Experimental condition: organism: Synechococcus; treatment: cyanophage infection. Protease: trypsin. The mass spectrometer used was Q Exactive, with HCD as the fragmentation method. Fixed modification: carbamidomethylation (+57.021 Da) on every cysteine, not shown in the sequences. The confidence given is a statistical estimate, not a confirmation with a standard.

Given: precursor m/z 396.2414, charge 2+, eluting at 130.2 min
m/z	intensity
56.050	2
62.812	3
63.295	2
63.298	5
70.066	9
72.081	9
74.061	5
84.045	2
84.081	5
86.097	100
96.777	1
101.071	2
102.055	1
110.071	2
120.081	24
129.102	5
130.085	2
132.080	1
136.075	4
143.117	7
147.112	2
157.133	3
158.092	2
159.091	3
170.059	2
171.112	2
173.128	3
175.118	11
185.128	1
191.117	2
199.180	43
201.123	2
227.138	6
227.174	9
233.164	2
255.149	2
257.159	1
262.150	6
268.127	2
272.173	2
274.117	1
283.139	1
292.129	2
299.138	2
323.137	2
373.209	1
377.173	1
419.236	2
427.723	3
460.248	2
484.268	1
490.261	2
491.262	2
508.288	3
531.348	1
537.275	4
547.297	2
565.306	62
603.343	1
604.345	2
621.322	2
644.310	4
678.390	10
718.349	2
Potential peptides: {"LLGSFVR": 0.95}
Monoisotopic mass: 790.4701 Da
Mass error: -2.4 ppm
Explained intensity: 70%
Backbone bonds with an ion: 4 of 6
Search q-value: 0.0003
Precursor neutral mass: 790.468 Da
Identified fragments:
immonium L/I	86.097
y5	565.306
a2	199.180
immonium F	120.081
y1	175.118
y6	678.390
immonium V	72.081
b2	227.174
int LG-28	143.117
y4	508.288
y5-18	547.297
y4-17	491.262
int GSF	292.129
int LG	171.112
y1-17	158.092
int GSF-18	274.117
y2-17	257.159